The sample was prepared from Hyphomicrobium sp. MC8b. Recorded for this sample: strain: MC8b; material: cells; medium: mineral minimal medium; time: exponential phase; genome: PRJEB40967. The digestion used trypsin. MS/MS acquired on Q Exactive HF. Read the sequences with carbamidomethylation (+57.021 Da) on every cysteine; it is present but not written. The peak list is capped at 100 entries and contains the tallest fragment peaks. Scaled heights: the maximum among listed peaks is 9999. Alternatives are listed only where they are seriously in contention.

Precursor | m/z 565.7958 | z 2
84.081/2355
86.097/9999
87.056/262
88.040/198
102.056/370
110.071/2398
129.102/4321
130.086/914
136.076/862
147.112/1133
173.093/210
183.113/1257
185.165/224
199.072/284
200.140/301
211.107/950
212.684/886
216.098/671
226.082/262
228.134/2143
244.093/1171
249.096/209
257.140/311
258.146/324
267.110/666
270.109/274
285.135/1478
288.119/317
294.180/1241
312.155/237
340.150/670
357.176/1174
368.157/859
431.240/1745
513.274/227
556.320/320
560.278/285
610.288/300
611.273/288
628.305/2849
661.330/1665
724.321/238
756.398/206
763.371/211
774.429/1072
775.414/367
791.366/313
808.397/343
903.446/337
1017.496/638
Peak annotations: y1 +K at 147.112; y2 +F at 294.180; y3 +H at 431.240; y4 +E at 560.278; y5 +T at 661.330; y7 +EL at 903.446; y8 +N at 1017.496; b2 +IN at 228.134; b3 +E at 357.176; y1-18 at 129.102; y1-17 at 130.086; y6-18 at 756.398; b2-17 at 211.107; b3-17 at 340.150; a2 at 200.140; int(NE-28) at 216.098; int(NE-18) at 226.082; int(NE) at 244.093; int(EH-18) at 249.096; int(HF-28) at 257.140; int(EH) at 267.110; int(HF) at 285.135; int(TEH) at 368.157; K-17 immonium at 84.081; L/I immonium at 86.097; N immonium at 87.056; E immonium at 102.056; H immonium at 110.071
Interpretation: INELTEHFK
How sure: very strong, 99%
Chemical formula: C51H79N13O16 | Error: +0.2 ppm | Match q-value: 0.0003 | Measured neutral mass: 1129.577 Da